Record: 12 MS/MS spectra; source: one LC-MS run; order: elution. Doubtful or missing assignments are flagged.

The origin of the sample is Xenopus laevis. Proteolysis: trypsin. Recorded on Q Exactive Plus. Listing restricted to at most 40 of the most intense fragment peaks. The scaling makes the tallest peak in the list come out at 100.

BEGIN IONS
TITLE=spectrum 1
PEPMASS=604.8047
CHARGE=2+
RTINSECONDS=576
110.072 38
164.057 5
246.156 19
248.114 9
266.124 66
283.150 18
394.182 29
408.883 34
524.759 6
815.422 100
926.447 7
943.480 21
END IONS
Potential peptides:
1. AGHQPTLEEAR [90%]
Monoisotopic mass: 1207.5945 Da
Intensity explained: 82%
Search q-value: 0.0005
Fragment matches:
  110.072 H immonium
  246.156 y2
  248.114 b3-H2O
  266.124 b3
  394.182 b4
  815.422 y7
  926.447 y8-NH3
  943.480 y8

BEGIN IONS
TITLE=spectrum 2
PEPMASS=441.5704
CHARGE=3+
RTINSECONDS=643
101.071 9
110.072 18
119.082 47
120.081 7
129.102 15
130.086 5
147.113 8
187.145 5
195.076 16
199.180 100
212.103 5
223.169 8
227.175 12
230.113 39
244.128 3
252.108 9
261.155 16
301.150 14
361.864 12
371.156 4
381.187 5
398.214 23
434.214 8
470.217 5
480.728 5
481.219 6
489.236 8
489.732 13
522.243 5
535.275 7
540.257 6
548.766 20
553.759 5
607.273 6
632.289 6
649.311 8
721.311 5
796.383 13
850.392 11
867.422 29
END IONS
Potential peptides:
1. LITQAFNHHNK [99%]
Monoisotopic mass: 1321.6891 Da
Intensity explained: 76%
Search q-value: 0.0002
Fragment matches:
  101.071 Q immonium
  110.072 H immonium
  120.081 F immonium
  129.102 y1-H2O
  130.086 y1-NH3
  147.113 y1
  199.180 a2
  212.103 internal TQ-H2O
  227.175 b2
  230.113 internal TQ
  244.128 y2-NH3
  252.108 internal NH
  261.155 y2
  301.150 internal TQA
  381.187 y3-NH3
  398.214 y3
  434.214 y7^2+
  470.217 internal AFNH
  489.732 y8-NH3^2+
  535.275 y4
  540.257 y9-NH3^2+
  548.766 y9^2+
  632.289 y5-NH3
  649.311 y5
  796.383 y6
  850.392 y7-NH3
  867.422 y7

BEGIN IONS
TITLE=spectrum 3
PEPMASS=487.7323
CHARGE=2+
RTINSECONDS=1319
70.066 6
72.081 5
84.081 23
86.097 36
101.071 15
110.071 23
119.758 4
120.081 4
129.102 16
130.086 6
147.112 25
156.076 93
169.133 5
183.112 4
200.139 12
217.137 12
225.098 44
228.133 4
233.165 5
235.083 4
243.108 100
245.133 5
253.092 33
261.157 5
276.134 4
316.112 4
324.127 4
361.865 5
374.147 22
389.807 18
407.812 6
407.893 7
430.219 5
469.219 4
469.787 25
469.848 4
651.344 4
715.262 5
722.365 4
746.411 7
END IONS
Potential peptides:
1. DHAEDFLK [95%]
Monoisotopic mass: 973.4505 Da
Intensity explained: 39%
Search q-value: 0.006
Fragment matches:
  84.081 K-NH3 immonium
  86.097 L/I immonium
  110.071 H immonium
  120.081 F immonium
  129.102 y1-H2O
  130.086 y1-NH3
  147.112 y1
  225.098 a2
  235.083 b2-H2O
  253.092 b2
  316.112 internal AED
  324.127 b3
  430.219 y7^2+
  651.344 y5
  715.262 b6
  722.365 y6

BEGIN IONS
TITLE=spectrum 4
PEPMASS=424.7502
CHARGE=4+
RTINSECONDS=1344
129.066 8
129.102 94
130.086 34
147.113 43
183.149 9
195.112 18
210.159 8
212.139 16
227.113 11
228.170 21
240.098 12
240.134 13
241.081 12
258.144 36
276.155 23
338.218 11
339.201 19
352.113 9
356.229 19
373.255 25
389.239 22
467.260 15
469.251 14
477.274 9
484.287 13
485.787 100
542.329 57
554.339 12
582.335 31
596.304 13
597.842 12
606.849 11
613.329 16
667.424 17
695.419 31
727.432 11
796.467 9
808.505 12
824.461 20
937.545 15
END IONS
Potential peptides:
1. KVQQELSRPQILEK [99%]
Monoisotopic mass: 1694.9679 Da
Intensity explained: 67%
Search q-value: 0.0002
Fragment matches:
  129.102 y1-H2O
  130.086 y1-NH3
  147.113 y1
  210.159 b2-H2O
  228.170 b2
  258.144 y2-H2O
  276.155 y2
  338.218 b3-H2O
  339.201 b3-NH3
  356.229 b3
  389.239 y3
  467.260 b4-NH3
  469.251 internal SRPQ
  477.274 y8-NH3^2+
  484.287 b4
  485.787 y8^2+
  542.329 y9^2+
  596.304 b5-NH3
  606.849 y10^2+
  613.329 b5
  727.432 y6

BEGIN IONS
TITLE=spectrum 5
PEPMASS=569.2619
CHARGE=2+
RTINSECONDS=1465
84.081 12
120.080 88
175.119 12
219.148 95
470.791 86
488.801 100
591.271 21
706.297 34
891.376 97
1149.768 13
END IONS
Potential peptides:
1. FVGQDTEGER [90%]
Monoisotopic mass: 1136.5098 Da
Intensity explained: 62%
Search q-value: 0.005
Fragment matches:
  120.080 F immonium
  175.119 y1
  219.148 a2
  591.271 y5
  706.297 y6
  891.376 y8

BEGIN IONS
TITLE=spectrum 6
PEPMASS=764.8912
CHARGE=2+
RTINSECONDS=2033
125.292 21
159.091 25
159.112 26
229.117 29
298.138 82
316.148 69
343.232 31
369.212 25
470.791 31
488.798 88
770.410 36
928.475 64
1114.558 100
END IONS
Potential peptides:
1. IDSVWGTGGGQQPVK [90%]
Monoisotopic mass: 1527.7682 Da
Intensity explained: 70%
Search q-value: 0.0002
Fragment matches:
  159.091 W immonium
  229.117 b2
  298.138 b3-H2O
  316.148 b3
  343.232 y3
  770.410 y8
  928.475 y10
  1114.558 y11

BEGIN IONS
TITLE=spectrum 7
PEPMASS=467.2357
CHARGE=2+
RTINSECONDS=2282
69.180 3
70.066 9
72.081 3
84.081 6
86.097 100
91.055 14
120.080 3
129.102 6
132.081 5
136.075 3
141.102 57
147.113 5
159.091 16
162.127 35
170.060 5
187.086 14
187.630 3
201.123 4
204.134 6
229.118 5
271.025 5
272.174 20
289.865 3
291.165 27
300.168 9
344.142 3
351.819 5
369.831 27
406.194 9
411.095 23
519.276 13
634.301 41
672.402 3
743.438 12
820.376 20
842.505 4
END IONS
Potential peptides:
1. LWDLDSGK [99%]
Monoisotopic mass: 932.4603 Da
Intensity explained: 55%
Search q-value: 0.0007
Fragment matches:
  84.081 K-NH3 immonium
  86.097 L/I immonium
  129.102 y1-H2O
  147.113 y1
  159.091 W immonium
  201.123 internal DL-CO
  204.134 y2
  229.118 internal DL
  272.174 a2
  291.165 y3
  300.168 b2
  344.142 internal DLD
  406.194 y4
  519.276 y5
  634.301 y6
  820.376 y7

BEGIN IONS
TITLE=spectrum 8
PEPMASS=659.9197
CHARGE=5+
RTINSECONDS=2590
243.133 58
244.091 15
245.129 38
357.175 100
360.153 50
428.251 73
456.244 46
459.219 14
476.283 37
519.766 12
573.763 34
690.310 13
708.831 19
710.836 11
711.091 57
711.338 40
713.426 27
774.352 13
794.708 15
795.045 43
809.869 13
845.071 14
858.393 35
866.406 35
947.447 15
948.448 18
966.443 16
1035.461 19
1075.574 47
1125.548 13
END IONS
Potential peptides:
1. IENVPFDVTVLHESPAMAAQHGM[Oxidation]VDDGSGKK [90%]
Monoisotopic mass: 3294.5649 Da
Intensity explained: 63%
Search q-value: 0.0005
Fragment matches:
  243.133 b2
  244.091 internal EN
  245.129 internal PF
  357.175 b3
  360.153 internal PFD
  428.251 a4
  456.244 b4
  476.283 y5
  573.763 y11^2+
  690.310 y20^3+
  708.831 y14^2+
  774.352 y15^2+
  794.708 y23^3+
  809.869 y16^2+
  858.393 y17^2+
  947.447 y27^3+
  966.443 y19^2+

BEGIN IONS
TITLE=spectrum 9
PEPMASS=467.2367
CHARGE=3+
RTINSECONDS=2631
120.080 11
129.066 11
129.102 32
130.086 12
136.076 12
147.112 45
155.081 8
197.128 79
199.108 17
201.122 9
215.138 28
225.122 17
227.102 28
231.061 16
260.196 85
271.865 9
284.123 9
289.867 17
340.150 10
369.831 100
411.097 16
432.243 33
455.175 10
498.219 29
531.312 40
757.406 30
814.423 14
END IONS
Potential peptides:
1. EIDDLGPEVGDIK [99%]
Monoisotopic mass: 1398.6878 Da
Intensity explained: 64%
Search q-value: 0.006
Fragment matches:
  129.102 y1-H2O
  130.086 y1-NH3
  147.112 y1
  155.081 internal GP
  199.108 internal PE-CO
  215.138 a2
  225.122 b2-H2O
  227.102 internal PE
  231.061 internal DD
  260.196 y2
  284.123 internal GPE
  340.150 b3-H2O
  432.243 y4
  455.175 b4-H2O
  498.219 internal PEVGD
  531.312 y5
  757.406 y7
  814.423 y8

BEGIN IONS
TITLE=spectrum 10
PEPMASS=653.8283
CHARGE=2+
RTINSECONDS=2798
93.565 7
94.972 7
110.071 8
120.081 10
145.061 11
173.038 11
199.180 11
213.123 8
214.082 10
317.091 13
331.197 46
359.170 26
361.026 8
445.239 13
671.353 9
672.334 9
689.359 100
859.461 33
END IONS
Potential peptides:
1. GSSCLGLPFNPSK [90%]
Monoisotopic mass: 1305.6387 Da
Intensity explained: 82%
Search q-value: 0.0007
Fragment matches:
  120.081 F immonium
  145.061 b2
  214.082 b3-H2O
  317.091 b4-H2O
  331.197 y3
  359.170 internal PFN
  445.239 y4
  671.353 y6-H2O
  672.334 y6-NH3
  689.359 y6
  859.461 y8

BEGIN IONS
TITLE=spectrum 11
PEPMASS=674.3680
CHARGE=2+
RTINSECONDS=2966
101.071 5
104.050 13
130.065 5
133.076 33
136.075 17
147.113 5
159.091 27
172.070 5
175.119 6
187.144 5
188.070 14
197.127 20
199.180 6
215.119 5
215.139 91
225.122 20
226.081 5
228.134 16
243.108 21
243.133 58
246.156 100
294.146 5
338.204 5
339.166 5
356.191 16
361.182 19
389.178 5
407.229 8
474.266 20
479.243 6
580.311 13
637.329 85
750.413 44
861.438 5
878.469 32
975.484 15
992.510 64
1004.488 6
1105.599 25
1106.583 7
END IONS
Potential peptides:
1. ELINQIYLDAR [99%]
Monoisotopic mass: 1346.7194 Da
Intensity explained: 79%
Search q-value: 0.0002
Fragment matches:
  101.071 Q immonium
  136.075 Y immonium
  175.119 y1
  215.139 a2
  225.122 b2-H2O
  228.134 internal IN
  243.108 internal NQ
  243.133 b2
  246.156 y2
  338.204 b3-H2O
  356.191 internal INQ
  361.182 y3
  474.266 y4
  580.311 b5-H2O
  637.329 y5
  750.413 y6
  861.438 y7-NH3
  878.469 y7
  975.484 y8-NH3
  992.510 y8
  1105.599 y9

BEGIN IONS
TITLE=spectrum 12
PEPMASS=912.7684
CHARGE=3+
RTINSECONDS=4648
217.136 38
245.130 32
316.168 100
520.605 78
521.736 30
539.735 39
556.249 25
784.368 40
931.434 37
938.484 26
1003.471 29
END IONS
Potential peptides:
1. IMAIVDPNNSGM[Oxidation]VTFQAFIDFM[Oxidation]SR [60%]
Fragment matches:
  217.136 a2
  245.130 b2
  316.168 b3
  556.249 y4
  784.368 y6
  931.434 y7